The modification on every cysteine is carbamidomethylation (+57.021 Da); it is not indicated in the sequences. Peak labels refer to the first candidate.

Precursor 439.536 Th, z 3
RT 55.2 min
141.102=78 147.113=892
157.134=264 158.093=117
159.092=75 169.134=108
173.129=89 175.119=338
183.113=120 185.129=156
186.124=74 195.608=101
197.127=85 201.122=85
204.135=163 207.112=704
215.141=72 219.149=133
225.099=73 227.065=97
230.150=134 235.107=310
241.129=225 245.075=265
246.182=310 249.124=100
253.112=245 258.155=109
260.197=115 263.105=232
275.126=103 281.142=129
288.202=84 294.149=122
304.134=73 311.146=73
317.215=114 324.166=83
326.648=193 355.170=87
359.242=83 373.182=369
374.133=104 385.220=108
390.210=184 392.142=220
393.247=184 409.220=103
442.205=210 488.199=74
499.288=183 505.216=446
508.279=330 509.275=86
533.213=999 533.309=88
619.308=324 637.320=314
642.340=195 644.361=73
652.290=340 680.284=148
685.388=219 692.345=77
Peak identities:
533.213,b4
147.113,y1
505.216,a4
373.182,b3
652.290,a5
508.279,y4
619.308,y5-H2O
637.320,y5
246.182,y2
241.129,b2-NH3
392.142,int FED
393.247,y3
680.284,b5
258.155,b2
374.133,int FED-H2O
355.170,b3-H2O
197.127,y3^2
Best match: TRDCFEDFVK
Confidence: confident, 99%
Molecular formula: C57H85N15O19S
Monoisotopic mass: 1315.5867 Da
Share of listed intensity explained: 44%
Cleavages seen: 8 of 9
Protein: UDP-N-acetylmuramate--L-alanine ligase (murC, Q1LIM7)
Position in protein: 374-383
Observed mass: 1315.586 Da

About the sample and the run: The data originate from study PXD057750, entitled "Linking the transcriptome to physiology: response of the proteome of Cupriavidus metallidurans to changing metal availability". Source organism: Cupriavidus metallidurans CH34. Conditions of this sample: medium: Tris-buffered mineral salt medium with sodium gluconate. Proteolytic enzyme: trypsin. Tandem mass spectra were obtained on Orbitrap Exploris 480 by means of HCD fragmentation.